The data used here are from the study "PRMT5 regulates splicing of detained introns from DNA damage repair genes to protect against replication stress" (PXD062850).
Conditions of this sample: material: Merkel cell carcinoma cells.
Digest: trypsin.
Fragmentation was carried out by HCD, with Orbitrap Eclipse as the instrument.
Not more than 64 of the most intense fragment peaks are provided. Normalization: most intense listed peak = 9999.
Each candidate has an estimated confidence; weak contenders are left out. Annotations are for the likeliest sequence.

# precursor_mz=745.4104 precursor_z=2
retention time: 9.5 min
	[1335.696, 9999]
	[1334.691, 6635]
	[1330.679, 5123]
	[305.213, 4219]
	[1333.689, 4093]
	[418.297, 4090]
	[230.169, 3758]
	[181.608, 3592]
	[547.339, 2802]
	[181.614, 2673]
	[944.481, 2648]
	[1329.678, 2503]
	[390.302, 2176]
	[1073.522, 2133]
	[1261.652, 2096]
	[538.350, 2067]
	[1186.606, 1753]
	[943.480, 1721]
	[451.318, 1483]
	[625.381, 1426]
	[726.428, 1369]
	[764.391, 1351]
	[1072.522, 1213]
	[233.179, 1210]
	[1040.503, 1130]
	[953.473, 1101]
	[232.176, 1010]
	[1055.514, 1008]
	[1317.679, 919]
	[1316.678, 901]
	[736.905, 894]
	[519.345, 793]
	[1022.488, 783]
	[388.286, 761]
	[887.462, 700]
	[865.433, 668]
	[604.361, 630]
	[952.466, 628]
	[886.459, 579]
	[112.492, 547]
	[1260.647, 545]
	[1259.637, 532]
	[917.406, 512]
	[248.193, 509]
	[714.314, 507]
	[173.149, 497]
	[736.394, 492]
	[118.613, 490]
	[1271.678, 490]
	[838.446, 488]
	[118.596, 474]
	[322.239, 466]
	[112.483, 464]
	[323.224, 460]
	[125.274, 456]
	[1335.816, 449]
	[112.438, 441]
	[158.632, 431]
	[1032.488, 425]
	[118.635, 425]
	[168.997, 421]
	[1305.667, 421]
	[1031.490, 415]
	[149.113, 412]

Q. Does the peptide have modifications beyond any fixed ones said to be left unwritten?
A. Yes, it carries a TMTpro tag on the N-terminus, carbamidomethylation on C4 and a TMTpro tag on K8.

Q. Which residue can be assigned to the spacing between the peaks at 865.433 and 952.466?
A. For a gap of 87.033, the match is serine (S), with residue mass 87.032.

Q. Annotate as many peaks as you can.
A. 451.318 [y1+], 538.350 [y2+], 625.381 [y3+], 726.428 [y4+], 886.459 [y5+], 943.480 [y6+], 1072.522 [y7+], 418.297 [b1+], 547.339 [b2+], 604.361 [b3+], 764.391 [b4+], 865.433 [b5+], 952.466 [b6+], 390.302 [a1+], 519.345 [a2+], 736.394 [a4+], 305.213 [cleaved tag]

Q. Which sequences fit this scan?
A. [TMTpro]-LEGC[Carbamidomethyl]TSSK[TMTpro]
Conf.: secure

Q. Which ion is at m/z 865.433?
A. The peak at m/z 865.433 belongs to b5+, i.e. the first 5 residues (LEGCT), charge 1+.

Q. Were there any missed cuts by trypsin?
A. Zero missed sites.